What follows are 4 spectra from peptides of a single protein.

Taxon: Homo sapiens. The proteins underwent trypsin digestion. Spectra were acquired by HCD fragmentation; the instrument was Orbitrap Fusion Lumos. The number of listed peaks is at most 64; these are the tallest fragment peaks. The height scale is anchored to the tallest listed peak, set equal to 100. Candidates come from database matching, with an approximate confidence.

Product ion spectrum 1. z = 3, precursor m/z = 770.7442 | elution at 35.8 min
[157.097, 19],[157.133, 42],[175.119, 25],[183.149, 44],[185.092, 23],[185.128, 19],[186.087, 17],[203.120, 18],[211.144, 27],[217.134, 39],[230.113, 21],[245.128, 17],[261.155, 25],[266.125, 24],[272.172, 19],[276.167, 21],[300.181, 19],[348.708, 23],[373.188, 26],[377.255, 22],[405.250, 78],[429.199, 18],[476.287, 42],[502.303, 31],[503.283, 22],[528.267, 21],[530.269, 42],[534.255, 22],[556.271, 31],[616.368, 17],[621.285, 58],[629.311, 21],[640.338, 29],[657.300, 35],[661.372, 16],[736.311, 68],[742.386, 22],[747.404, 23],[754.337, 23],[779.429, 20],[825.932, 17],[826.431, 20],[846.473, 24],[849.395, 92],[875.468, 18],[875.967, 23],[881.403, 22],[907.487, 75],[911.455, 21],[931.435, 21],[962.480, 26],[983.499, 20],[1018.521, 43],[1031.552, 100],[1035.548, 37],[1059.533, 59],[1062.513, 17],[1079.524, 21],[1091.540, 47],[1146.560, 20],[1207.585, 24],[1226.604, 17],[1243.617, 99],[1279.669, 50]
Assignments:
  1031.552 b10
  907.487 y8
  1279.669 y11
  1018.521 y9-NH3
  476.287 b4
  1035.548 y9
  556.271 internal-PSSVGQ
  640.338 y11++
  373.188 internal-QPF
  261.155 y2
  846.473 b8
  747.404 b7
  503.283 y4
  826.431 y15++ 13C
  779.429 y6
  616.368 y5
  825.932 y15++
Rank 1: KALYPSSVGQPFQGAYLEINK
ID confidence: confident

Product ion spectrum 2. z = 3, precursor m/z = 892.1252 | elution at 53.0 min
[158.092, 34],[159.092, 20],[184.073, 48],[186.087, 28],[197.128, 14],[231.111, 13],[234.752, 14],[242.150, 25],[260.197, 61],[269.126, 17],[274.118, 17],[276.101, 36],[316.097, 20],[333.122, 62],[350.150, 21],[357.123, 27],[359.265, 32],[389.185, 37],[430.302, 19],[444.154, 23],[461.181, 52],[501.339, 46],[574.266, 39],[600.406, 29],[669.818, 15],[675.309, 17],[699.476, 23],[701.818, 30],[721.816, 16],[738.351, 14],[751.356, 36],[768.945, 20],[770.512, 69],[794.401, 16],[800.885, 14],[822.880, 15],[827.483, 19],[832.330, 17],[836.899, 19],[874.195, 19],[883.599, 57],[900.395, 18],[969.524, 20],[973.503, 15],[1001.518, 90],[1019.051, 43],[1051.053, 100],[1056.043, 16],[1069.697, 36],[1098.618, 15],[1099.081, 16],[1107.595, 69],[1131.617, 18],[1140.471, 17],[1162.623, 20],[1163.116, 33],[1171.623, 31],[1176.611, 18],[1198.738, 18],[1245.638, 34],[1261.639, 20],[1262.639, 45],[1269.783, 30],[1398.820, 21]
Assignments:
  1051.053 y20++
  1001.518 y19++
  1107.595 y21++
  770.512 y8
  333.122 b3
  260.197 y2
  883.599 y9
  461.181 b4
  501.339 y5
  1019.051 y20-CH4SO++
  574.266 b5
  389.185 internal-M[+15.9949]QI
  276.101 internal-M[+15.9949]Q
  1069.697 y11
  158.092 a2
  1163.116 y22-NH3++
  359.265 y3
  1171.623 y22++
  1269.783 y13
  600.406 y6
  186.087 b2
  242.150 internal-QI
  444.154 b4-NH3
  699.476 y7
  1398.820 y14
  1162.623 y22-H2O++
  316.097 b3-NH3
  969.524 y19-CH4SO++
  430.302 y4
  1198.738 y12
  269.126 b3-CH4SO
  1099.081 y21-NH3++
Rank 1: NAM[+15.9949]QIVGFM[+15.9949]DHEAESVLAVVAAVLK
ID confidence: confident

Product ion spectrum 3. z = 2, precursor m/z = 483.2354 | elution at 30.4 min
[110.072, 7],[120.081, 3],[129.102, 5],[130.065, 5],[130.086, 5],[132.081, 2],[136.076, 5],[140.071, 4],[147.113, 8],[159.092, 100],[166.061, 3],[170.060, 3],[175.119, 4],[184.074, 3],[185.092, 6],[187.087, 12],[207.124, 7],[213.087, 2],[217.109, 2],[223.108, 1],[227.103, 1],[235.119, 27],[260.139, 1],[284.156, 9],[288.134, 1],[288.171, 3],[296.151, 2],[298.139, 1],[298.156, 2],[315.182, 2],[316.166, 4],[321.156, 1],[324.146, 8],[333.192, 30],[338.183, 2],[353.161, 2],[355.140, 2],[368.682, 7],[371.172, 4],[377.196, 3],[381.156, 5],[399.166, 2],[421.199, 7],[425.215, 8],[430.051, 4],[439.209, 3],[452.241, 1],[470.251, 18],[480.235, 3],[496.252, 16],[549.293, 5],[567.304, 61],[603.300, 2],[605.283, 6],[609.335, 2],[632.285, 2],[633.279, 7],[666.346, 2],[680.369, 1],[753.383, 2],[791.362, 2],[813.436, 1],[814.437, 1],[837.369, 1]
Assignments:
  159.092 imm(W)
  567.304 y4
  333.192 y2
  235.119 internal-PH
  470.251 y3
  284.156 y4++
  147.113 y1
  324.146 internal-HW
  207.124 internal-PH-CO
  368.682 y5-NH3++
  633.279 b5
  110.072 imm(H)
  421.199 internal-WPH
  605.283 a5
  185.092 a2
  381.156 b3-H2O
  130.086 y1-NH3
  549.293 y4-H2O
  129.102 y1-H2O
  316.166 y2-NH3
  371.172 a3
  377.196 y5++
  399.166 b3
  296.151 internal-HW-CO
  213.087 b2
  315.182 y2-H2O
  753.383 y5
  288.134 internal-TW
  452.241 y3-H2O
  260.139 internal-TW-CO
Rank 1: [-17.0265]-QTWPHWK
ID confidence: confident

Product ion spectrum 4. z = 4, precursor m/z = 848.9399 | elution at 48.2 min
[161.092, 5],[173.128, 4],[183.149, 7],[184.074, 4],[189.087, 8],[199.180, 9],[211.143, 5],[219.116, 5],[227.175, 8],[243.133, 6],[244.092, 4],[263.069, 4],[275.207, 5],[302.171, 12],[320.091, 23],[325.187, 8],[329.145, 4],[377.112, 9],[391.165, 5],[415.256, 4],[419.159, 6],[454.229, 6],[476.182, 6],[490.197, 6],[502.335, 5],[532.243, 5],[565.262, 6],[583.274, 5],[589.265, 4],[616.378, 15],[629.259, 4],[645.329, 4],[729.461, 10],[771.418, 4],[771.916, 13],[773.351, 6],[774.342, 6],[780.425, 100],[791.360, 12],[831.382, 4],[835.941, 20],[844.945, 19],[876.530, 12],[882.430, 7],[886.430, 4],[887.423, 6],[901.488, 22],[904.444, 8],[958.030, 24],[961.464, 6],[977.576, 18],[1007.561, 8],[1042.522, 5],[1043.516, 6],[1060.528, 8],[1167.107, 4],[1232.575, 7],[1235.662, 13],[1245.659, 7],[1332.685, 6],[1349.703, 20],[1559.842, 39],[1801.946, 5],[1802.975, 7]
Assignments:
  780.425 y13++
  1559.842 y13
  958.030 y16++
  320.091 internal-GDM[+15.9949]
  901.488 y15++
  835.941 y14-H2O++
  1349.703 y11
  844.945 y14++
  977.576 y8
  616.378 y5
  771.916 y13-NH3++
  1235.662 y10
  791.360 b7
  876.530 y7
  302.171 b3
  729.461 y6
  199.180 internal-LL-CO
  377.112 internal-DNM[+15.9949]
  227.175 internal-LL
  1060.528 b10
  904.444 b8
  189.087 b2
  1007.561 y17++
  325.187 internal-PLN
  183.149 internal-PL-CO
  1232.575 b12
  243.133 internal-LE
  419.159 internal-VGDM[+15.9949]
  961.464 b9
  887.423 b8-NH3
  773.351 b7-H2O
  1332.685 y11-NH3
  1043.516 b10-NH3
  490.197 internal-LDNM[+15.9949]
  454.229 internal-EPLN
  583.274 internal-PLNEE
  161.092 a2
  211.143 internal-PL
  1042.522 b10-H2O
  502.335 y4
  275.207 y2
  263.069 internal-DM[+15.9949]
  886.430 b8-H2O
  244.092 internal-NE
  415.256 b4
  771.418 y13-H2O++
  1167.107 y20++
  329.145 internal-GVGD
Rank 1: TSLLDNM[+15.9949]IGVGDM[+15.9949]VLLEPLNEETFINNLKK
ID confidence: confident

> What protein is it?
Unconventional myosin-Ib (MYO1B, O43795).

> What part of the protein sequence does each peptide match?
TSLLDNMIGVGDMVLLEPLNEETFINNLKK (8-37), NAMQIVGFMDHEAESVLAVVAAVLK (256-280), QTWPHWK (651-657), KALYPSSVGQPFQGAYLEINK (952-972).

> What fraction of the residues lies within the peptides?
83 of 1136 residues covered (7%).